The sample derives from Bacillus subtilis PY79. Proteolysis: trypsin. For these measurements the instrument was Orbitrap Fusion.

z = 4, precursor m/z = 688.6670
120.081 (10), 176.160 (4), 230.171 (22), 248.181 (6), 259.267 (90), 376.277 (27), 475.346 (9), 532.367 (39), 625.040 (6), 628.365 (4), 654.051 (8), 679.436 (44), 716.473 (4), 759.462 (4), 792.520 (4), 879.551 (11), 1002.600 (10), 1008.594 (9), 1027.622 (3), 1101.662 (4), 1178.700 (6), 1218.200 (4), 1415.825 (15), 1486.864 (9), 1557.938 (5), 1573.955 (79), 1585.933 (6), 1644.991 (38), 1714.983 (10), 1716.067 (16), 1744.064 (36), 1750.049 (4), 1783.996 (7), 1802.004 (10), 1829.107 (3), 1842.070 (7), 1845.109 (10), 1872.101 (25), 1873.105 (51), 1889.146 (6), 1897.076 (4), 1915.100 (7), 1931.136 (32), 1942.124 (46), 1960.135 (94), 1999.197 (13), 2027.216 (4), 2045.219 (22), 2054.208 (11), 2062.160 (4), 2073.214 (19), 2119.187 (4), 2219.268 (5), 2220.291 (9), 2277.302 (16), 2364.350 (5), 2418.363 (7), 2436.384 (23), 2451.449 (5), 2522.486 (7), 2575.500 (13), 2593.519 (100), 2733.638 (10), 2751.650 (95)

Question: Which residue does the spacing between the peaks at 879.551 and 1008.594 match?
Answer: It works out to 129.043, which fits glutamate (E) (residue mass 129.043).

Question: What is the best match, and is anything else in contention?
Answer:
- [+229.1629]-ANK[+229.1629]TEVK[+229.1629]DAVESIFGVK[+229.1629]: very strong

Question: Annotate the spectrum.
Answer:
m/z 120.081: F immonium
m/z 230.171: intact tag
m/z 376.277: y1
m/z 475.346: y2
m/z 532.367: y3
m/z 625.040: b11(3+)
m/z 654.051: b12(3+)
m/z 679.436: y4
m/z 792.520: y5
m/z 879.551: y6
m/z 1002.600: b5
m/z 1008.594: y7
m/z 1101.662: b6
m/z 1178.700: y9
m/z 1573.955: b8
m/z 1644.991: b9
m/z 1716.067: a10
m/z 1744.064: b10
m/z 1750.049: y12
m/z 1845.109: a11
m/z 1873.105: b11
m/z 1942.124: b12-H2O
m/z 1960.135: b12
m/z 2045.219: a13
m/z 2073.214: b13
m/z 2220.291: b14
m/z 2277.302: b15
m/z 2451.449: y16
m/z 2751.650: parent

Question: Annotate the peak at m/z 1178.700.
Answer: The peak at m/z 1178.700 belongs to y9, i.e. the last 9 residues (AVESIFGVK), charge 1+.

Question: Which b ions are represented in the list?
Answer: b5, b6, b8, b9, b10, b11, b12, b13, b14 and b15.